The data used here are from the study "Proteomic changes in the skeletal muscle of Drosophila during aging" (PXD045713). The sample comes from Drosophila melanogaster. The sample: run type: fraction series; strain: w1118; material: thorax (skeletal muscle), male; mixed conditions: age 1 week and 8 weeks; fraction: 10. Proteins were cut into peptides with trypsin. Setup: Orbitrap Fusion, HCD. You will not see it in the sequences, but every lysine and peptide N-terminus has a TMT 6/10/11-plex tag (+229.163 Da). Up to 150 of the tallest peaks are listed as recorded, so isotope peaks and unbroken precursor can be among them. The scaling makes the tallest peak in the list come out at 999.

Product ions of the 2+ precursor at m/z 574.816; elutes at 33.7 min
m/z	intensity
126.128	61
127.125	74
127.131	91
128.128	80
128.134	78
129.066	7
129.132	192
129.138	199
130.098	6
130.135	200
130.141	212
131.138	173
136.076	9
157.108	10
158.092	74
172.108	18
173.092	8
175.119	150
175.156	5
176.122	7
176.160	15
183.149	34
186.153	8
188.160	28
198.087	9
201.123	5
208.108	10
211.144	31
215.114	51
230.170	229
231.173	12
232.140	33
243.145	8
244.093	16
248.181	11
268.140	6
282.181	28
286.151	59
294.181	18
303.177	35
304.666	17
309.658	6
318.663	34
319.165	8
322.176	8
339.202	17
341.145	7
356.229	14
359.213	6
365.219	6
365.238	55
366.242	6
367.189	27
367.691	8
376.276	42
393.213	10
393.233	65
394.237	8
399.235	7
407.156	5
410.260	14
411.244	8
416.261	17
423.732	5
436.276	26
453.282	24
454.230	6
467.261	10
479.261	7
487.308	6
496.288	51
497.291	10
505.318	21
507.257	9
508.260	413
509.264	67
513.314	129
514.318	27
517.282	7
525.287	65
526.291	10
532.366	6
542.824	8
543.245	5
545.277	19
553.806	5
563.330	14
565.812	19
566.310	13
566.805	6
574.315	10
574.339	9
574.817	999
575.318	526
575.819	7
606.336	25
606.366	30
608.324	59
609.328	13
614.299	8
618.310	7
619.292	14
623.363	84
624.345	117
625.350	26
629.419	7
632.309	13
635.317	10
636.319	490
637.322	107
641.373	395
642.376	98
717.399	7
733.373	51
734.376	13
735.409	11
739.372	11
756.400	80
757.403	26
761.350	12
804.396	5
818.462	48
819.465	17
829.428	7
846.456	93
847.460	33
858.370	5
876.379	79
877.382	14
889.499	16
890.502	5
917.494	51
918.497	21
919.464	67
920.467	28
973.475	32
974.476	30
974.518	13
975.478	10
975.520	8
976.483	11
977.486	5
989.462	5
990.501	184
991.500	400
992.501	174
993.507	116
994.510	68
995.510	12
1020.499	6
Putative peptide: YDQPLAGR
Confidence: high
Formula: C48[13C]4H82N13[15N]O15
Calculated mass: 1147.6189 Da
Explained intensity: 75%
Bonds covered: 7 of 7
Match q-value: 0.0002
Neutral mass: 1147.617 Da
Stretches of unproven order: none
Peak identities:
126.128  tag reporter
127.125  tag reporter
127.131  tag reporter
128.128  tag reporter
128.134  tag reporter
129.066  internal AG
129.132  tag reporter
129.138  tag reporter
130.135  tag reporter
130.141  tag reporter
131.138  tag reporter
136.076  Y immonium
157.108  y1-H2O
158.092  y1-NH3
175.119  y1
176.122  y1 isotope
183.149  internal PL-CO
211.144  internal PL
215.114  y2-NH3
230.170  cleaved tag
231.173  cleaved tag isotope
232.140  y2
244.093  internal DQ
282.181  internal PLA
286.151  y3-NH3
303.177  y3
339.202  internal QPL
341.145  internal DQP
365.238  a1
366.242  a1 isotope
393.233  b1
394.237  b1 isotope
399.235  y4-NH3
416.261  y4
454.230  internal DQPL
496.288  y5-NH3
497.291  y5-NH3 isotope
508.260  b2
509.264  b2 isotope
513.314  y5
514.318  y5 isotope
565.812  prec-H2O(2+)
566.310  prec-H2O(2+) isotope
574.817  prec(2+)
575.318  prec(2+) isotope
575.819  prec(2+) 2nd isotope
608.324  a3
609.328  a3 isotope
618.310  b3-H2O
619.292  b3-NH3
624.345  y6-NH3
625.350  y6-NH3 isotope
636.319  b3
637.322  b3 isotope
641.373  y6
642.376  y6 isotope
733.373  b4
734.376  b4 isotope
739.372  y7-NH3
756.400  y7
757.403  y7 isotope
818.462  a5
819.465  a5 isotope
829.428  b5-NH3
846.456  b5
847.460  b5 isotope
889.499  a6
890.502  a6 isotope
917.494  b6
918.497  b6 isotope
974.518  b7
975.520  b7 isotope